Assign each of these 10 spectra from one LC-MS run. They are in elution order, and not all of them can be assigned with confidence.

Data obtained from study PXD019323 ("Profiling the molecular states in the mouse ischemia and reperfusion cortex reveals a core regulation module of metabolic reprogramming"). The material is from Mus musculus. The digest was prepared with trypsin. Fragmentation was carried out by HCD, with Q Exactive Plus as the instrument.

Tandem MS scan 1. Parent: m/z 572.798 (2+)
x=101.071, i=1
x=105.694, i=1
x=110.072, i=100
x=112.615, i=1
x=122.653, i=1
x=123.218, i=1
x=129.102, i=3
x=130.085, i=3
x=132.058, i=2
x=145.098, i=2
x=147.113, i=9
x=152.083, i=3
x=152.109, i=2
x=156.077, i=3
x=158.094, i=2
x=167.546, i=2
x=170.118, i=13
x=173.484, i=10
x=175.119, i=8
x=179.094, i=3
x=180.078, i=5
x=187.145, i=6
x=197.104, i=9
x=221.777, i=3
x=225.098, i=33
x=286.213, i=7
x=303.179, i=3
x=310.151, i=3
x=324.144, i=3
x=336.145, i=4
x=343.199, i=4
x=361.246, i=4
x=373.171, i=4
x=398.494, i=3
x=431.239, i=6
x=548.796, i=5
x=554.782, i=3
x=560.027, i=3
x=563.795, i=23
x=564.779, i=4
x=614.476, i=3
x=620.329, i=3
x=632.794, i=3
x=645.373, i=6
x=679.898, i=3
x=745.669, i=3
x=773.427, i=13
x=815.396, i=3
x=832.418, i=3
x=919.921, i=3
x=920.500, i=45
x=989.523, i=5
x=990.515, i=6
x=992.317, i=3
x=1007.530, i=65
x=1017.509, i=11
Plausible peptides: {"HSFQK[hydroxyisobutyryl]QQR": "highly likely"}
Labelled peaks:
y1: 175.12
y2: 303.18
y3: 431.24
y4: 645.37
y5: 773.43
y6: 920.50
y7: 1007.53
b2: 225.10
y1-NH3: 158.09
y7-H2O: 989.52
y7-NH3: 990.52
a2: 197.10
precursor-H2O++: 563.80
QK[hydroxyisobutyryl] internal: 343.20
imm(Q): 101.07
imm(H): 110.07

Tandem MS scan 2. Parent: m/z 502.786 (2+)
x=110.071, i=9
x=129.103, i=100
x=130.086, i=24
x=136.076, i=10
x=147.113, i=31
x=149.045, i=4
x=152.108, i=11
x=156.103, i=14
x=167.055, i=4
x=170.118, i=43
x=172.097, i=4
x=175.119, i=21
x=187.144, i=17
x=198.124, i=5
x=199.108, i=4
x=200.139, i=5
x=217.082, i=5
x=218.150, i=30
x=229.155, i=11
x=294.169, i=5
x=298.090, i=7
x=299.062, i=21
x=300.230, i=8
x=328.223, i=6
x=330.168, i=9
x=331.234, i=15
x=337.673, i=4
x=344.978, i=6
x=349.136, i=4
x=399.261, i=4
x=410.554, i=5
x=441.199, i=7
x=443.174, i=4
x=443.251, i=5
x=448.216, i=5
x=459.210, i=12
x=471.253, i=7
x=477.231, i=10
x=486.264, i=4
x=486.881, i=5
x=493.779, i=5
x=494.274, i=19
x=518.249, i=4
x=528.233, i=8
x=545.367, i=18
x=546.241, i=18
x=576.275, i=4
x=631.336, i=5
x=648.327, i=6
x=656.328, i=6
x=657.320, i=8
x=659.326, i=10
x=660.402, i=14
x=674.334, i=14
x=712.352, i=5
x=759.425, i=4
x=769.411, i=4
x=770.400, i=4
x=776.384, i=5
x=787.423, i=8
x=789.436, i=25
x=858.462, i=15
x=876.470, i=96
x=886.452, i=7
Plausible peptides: {"KSEDK[hydroxyisobutyryl]LAK": "highly likely"}
Labelled peaks:
y1: 147.11
y2: 218.15
y3: 331.23
y4: 545.37
y6: 789.44
y7: 876.47
b5: 674.33
b5++: 337.67
b6: 787.42
b7: 858.46
y1-H2O: 129.10
y1-NH3: 130.09
y2-H2O: 200.14
b2-H2O: 198.12
b2-NH3: 199.11
b4-NH3: 443.17
b5-H2O: 656.33
b6-H2O: 769.41
b6-NH3: 770.40
a6: 759.43
precursor-H2O++: 493.78
precursor-NH3++: 494.27
SE internal: 217.08
K[hydroxyisobutyryl]L-CO internal: 300.23
K[hydroxyisobutyryl]L internal: 328.22
DK[hydroxyisobutyryl] internal: 330.17
K[hydroxyisobutyryl]LA internal: 399.26
EDK[hydroxyisobutyryl]-H2O internal: 441.20
DK[hydroxyisobutyryl]L internal: 443.25
EDK[hydroxyisobutyryl] internal: 459.21
SEDK[hydroxyisobutyryl] internal: 546.24

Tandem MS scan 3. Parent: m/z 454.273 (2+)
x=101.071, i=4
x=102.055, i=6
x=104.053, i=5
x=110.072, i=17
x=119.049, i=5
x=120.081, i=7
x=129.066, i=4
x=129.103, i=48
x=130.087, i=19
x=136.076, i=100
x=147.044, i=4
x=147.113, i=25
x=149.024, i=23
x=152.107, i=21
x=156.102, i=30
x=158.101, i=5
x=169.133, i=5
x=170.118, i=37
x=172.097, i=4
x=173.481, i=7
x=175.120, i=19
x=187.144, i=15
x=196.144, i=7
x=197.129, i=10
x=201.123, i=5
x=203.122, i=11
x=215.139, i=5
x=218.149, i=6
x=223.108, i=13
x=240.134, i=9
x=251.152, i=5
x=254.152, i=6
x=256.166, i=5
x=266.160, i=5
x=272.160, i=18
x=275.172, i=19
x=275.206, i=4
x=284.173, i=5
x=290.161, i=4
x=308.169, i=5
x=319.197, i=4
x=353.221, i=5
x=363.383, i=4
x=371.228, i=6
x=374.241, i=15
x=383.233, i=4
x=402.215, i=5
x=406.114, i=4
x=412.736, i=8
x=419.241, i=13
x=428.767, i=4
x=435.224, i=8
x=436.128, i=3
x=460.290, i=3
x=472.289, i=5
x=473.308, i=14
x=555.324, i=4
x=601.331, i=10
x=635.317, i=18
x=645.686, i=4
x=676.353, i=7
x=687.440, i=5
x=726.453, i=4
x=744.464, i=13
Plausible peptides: {"YGK[hydroxyisobutyryl]VVGAK": "highly likely"}
Labelled peaks:
y1: 147.11
y2: 218.15
y3: 275.17
y4: 374.24
y5: 473.31
y6: 687.44
y7: 744.46
b3: 435.22
y1-H2O: 129.10
y1-NH3: 130.09
y2-NH3: 201.12
VVG internal: 256.17
GK[hydroxyisobutyryl]V internal: 371.23
imm(Y): 136.08

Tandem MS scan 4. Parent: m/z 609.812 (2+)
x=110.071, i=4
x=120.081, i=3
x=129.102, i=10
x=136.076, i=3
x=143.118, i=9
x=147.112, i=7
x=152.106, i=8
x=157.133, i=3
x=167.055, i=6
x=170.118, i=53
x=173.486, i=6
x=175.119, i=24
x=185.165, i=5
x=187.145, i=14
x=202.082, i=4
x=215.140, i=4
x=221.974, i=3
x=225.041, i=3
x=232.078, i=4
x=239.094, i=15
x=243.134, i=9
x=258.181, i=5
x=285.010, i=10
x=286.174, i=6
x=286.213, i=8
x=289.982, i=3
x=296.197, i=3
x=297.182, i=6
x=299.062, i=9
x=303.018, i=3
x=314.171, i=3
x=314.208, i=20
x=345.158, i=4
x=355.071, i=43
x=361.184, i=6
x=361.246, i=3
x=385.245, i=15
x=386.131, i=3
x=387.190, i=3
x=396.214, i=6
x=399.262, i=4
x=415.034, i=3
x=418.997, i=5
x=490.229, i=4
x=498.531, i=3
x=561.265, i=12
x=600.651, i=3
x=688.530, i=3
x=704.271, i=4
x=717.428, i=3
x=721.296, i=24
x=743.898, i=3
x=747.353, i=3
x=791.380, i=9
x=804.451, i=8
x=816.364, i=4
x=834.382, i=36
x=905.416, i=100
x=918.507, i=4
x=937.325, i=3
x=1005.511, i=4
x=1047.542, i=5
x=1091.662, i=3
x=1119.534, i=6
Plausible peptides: {"VK[hydroxyisobutyryl]ALC[Carbamidomethyl]AEADR": "highly likely"}
Labelled peaks:
y1: 175.12
y3: 361.18
y4: 490.23
y5: 561.27
y6: 721.30
y7: 834.38
y8: 905.42
b2: 314.21
b3: 385.25
y6-NH3: 704.27
y7-H2O: 816.36
b2-H2O: 296.20
b2-NH3: 297.18
a2: 286.21
C[Carbamidomethyl]A internal: 232.08
ALC[Carbamidomethyl] internal: 345.16
K[hydroxyisobutyryl]AL internal: 399.26

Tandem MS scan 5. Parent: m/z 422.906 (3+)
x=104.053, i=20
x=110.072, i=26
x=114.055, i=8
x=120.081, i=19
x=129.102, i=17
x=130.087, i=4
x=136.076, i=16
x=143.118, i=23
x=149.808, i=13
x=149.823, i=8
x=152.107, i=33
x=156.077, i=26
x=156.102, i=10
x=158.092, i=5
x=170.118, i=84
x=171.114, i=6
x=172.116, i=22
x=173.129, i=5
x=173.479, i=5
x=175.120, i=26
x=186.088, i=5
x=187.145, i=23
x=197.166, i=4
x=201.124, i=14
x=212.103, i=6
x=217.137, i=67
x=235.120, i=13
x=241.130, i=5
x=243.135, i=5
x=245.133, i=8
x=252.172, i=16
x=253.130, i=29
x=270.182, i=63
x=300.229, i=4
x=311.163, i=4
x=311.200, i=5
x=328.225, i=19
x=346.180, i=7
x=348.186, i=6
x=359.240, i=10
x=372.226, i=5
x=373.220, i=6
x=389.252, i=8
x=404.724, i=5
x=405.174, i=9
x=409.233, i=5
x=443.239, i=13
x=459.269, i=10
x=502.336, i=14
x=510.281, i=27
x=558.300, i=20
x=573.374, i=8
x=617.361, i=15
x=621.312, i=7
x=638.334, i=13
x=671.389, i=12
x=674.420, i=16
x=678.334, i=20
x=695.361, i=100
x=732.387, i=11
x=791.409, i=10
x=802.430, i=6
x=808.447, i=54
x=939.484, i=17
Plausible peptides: {"LK[hydroxyisobutyryl]MLGQTRPH": "highly likely"}
Labelled peaks:
y1: 156.08
y2: 253.13
y3: 409.23
y4: 510.28
y5: 638.33
y6: 695.36
y6++: 348.19
y7: 808.45
y7++: 404.72
y8: 939.48
b2: 328.23
b3: 459.27
y2-H2O: 235.12
y5-NH3: 621.31
y5-NH3++: 311.16
y6-NH3: 678.33
y7-NH3: 791.41
b2-NH3: 311.20
b2-NH3++: 156.10
a2: 300.23
GQTR internal: 443.24
imm(M): 104.05
imm(H): 110.07

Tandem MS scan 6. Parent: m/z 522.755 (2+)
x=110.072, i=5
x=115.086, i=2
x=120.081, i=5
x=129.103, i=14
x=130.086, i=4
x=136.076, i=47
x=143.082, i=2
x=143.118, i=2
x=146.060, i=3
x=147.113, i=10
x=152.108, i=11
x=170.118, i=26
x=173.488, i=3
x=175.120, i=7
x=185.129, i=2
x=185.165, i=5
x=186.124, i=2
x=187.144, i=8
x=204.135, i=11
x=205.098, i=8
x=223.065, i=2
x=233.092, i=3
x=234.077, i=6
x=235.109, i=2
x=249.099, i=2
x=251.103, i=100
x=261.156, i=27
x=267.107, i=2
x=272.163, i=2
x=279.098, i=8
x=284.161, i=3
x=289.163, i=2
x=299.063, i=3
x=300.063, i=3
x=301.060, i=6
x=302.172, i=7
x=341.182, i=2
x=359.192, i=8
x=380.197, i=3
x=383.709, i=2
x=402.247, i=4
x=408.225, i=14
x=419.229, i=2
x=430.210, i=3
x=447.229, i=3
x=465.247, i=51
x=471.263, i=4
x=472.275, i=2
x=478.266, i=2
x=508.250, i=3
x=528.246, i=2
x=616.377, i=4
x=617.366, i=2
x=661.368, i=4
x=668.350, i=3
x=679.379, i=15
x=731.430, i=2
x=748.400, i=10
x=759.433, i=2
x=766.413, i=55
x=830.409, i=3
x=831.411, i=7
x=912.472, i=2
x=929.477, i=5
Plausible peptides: {"DYSK[hydroxyisobutyryl]GFGGK": "highly likely"}
Labelled peaks:
y1: 147.11
y2: 204.14
y3: 261.16
y4: 408.23
y5: 465.25
y6: 679.38
y7: 766.41
y7++: 383.71
y8: 929.48
b2: 279.10
y1-H2O: 129.10
y1-NH3: 130.09
y2-H2O: 186.12
y7-H2O: 748.40
a2: 251.10
GF internal: 205.10
K[hydroxyisobutyryl]G internal: 272.16
SK[hydroxyisobutyryl]-H2O internal: 284.16
SK[hydroxyisobutyryl] internal: 302.17
SK[hydroxyisobutyryl]G-H2O internal: 341.18
SK[hydroxyisobutyryl]G internal: 359.19
K[hydroxyisobutyryl]GF internal: 419.23
imm(F): 120.08
imm(Y): 136.08

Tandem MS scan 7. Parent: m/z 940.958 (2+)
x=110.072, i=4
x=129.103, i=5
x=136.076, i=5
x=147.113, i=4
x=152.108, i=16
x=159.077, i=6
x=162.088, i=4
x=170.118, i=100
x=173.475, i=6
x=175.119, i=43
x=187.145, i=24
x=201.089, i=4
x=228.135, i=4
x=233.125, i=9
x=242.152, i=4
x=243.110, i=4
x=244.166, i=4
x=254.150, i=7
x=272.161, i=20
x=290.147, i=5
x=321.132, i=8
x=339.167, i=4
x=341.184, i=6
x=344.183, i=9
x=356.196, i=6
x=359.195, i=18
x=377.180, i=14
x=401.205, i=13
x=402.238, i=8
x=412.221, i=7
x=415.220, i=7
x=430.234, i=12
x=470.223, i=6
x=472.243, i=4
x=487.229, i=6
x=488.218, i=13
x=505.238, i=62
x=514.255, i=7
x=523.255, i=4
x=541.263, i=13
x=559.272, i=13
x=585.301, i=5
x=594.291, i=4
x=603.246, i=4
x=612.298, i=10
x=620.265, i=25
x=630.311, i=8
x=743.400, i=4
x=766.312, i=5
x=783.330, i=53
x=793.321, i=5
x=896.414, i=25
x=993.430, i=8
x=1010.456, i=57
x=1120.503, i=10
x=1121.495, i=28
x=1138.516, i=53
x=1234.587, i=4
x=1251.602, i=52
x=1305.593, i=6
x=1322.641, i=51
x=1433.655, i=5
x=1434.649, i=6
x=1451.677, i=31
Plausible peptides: {"ASGK[hydroxyisobutyryl]EALQNIYDQSDR": "highly likely"}
Labelled peaks:
y1: 175.12
y2: 290.15
y3: 377.18
y4: 505.24
y5: 620.27
y6: 783.33
y7: 896.41
y8: 1010.46
y9: 1138.52
y10: 1251.60
y11: 1322.64
y12: 1451.68
b2: 159.08
b4: 430.23
b5: 559.27
b6: 630.31
b7: 743.40
y4-H2O: 487.23
y5-NH3: 603.25
y8-NH3: 993.43
y9-H2O: 1120.50
y9-NH3: 1121.50
y12-NH3: 1434.65
b4-H2O: 412.22
b5-H2O: 541.26
b6-H2O: 612.30
a4: 402.24
EA internal: 201.09
NI internal: 228.14
LQ internal: 242.15
QN internal: 243.11
GK[hydroxyisobutyryl]-CO internal: 244.17
GK[hydroxyisobutyryl] internal: 272.16
SGK[hydroxyisobutyryl]-H2O internal: 341.18
K[hydroxyisobutyryl]E internal: 344.18
LQN internal: 356.20
SGK[hydroxyisobutyryl] internal: 359.20
GK[hydroxyisobutyryl]E internal: 401.21
K[hydroxyisobutyryl]EA internal: 415.22
GK[hydroxyisobutyryl]EA internal: 472.24
imm(Y): 136.08

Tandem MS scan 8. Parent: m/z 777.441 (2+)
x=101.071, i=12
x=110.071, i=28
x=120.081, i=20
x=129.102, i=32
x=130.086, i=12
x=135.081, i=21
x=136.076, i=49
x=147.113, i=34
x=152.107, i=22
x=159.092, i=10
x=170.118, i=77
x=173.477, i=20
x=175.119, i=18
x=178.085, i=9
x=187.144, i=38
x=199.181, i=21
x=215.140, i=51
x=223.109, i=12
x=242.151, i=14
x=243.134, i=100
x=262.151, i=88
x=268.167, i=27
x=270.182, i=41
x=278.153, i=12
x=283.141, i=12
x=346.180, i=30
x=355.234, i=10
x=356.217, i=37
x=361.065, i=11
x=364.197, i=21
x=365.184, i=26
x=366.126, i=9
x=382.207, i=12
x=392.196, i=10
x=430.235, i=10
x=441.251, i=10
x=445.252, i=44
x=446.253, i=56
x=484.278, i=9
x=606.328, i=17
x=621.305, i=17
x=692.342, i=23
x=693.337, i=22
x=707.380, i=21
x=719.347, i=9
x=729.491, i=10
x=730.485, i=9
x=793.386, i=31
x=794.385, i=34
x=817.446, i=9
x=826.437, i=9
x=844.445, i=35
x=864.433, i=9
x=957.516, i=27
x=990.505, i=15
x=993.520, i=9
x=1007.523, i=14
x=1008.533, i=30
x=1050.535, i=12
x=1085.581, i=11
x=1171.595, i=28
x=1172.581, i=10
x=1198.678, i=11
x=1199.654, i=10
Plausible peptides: {"LEILQIHTK[hydroxyisobutyryl]NMK": "highly likely"}
Labelled peaks:
y1: 147.11
y2: 278.15
y3: 392.20
y4: 606.33
y5: 707.38
y6: 844.45
y7: 957.52
y8: 1085.58
y9: 1198.68
b2: 243.13
b3: 356.22
y1-H2O: 129.10
y1-NH3: 130.09
y6-H2O: 826.44
a2: 215.14
ILQ internal: 355.23
EILQ internal: 484.28
imm(Q): 101.07
imm(H): 110.07

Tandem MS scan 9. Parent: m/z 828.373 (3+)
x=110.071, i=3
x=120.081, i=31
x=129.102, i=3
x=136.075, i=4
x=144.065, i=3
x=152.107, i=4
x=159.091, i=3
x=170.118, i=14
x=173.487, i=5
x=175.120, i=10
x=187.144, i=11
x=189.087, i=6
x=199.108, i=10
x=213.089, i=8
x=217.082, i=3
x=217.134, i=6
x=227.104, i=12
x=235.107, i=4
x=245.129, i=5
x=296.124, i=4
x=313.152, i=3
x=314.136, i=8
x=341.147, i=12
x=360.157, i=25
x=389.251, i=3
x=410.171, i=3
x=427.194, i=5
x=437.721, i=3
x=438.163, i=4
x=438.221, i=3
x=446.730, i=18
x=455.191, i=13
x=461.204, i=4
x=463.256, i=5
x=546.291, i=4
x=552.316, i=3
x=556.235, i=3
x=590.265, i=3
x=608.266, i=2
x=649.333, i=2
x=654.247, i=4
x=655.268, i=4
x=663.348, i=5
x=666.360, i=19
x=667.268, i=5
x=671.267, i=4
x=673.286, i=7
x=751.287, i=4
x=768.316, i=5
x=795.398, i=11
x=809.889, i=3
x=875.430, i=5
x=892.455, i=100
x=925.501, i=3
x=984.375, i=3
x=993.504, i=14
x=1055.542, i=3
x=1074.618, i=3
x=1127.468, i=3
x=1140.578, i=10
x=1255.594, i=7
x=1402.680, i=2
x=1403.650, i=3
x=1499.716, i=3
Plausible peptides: {"DTPENNPDTPFDFTPENYK[hydroxyisobutyryl]R": "highly likely"}
Labelled peaks:
y1: 175.12
y2: 389.25
y3: 552.32
y4: 666.36
y5: 795.40
y6: 892.46
y6++: 446.73
y7: 993.50
y8: 1140.58
y9: 1255.59
y10: 1402.68
y11: 1499.72
b2: 217.08
b3: 314.14
b6: 671.27
b7: 768.32
b9: 984.38
y4-NH3: 649.33
y6-NH3: 875.43
y6-H2O++: 437.72
y6-NH3++: 438.22
b3-H2O: 296.12
b6-NH3: 654.25
b7-NH3: 751.29
a2: 189.09
TP internal: 199.11
PD internal: 213.09
PF-CO internal: 217.13
PE internal: 227.10
PF internal: 245.13
PEN internal: 341.15
PFD internal: 360.16
FDF internal: 410.17
PENN internal: 455.19
DTPF internal: 461.20
PENNPD internal: 667.27
PDTPFD internal: 673.29
imm(F): 120.08
imm(Y): 136.08

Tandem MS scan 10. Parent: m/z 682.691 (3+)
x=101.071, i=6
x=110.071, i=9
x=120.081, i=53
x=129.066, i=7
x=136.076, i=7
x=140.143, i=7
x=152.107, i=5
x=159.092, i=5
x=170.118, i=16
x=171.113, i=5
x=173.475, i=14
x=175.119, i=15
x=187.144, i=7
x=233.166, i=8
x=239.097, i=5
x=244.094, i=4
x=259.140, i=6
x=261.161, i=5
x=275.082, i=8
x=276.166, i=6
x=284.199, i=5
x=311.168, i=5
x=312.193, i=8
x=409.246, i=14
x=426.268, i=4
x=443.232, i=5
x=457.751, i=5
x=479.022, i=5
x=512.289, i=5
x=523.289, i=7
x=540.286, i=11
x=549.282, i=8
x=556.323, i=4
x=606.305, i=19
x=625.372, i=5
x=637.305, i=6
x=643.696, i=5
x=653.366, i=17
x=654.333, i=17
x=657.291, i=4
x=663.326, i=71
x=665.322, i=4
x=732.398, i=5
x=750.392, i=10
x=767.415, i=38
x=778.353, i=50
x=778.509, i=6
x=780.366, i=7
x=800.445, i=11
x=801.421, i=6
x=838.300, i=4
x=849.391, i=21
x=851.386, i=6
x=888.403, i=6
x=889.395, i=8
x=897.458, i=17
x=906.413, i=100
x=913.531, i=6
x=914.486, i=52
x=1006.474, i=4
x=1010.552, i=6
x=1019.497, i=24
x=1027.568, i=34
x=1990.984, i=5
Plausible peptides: {"NPPK[hydroxyisobutyryl]MLFLLGADGGC[Carbamidomethyl]ITR": "more likely than not"}
Labelled peaks:
y1: 175.12
y2: 276.17
y4: 549.28
y5: 606.31
y6: 663.33
y7: 778.35
y8: 849.39
y9: 906.41
y10: 1019.50
b4: 523.29
b5: 654.33
b6: 767.42
b7: 914.49
b8: 1027.57
y2-NH3: 259.14
y9-H2O: 888.40
b5-NH3: 637.31
b6-NH3: 750.39
b7-NH3: 897.46
GA-CO internal: 101.07
GA internal: 129.07
LG internal: 171.11
LF-CO internal: 233.17
GAD internal: 244.09
LF internal: 261.16
GGC[Carbamidomethyl] internal: 275.08
LLG internal: 284.20
PK[hydroxyisobutyryl] internal: 312.19
PPK[hydroxyisobutyryl] internal: 409.25
PK[hydroxyisobutyryl]M internal: 443.23
PPK[hydroxyisobutyryl]M internal: 540.29
PPK[hydroxyisobutyryl]MLF internal: 800.45
imm(F): 120.08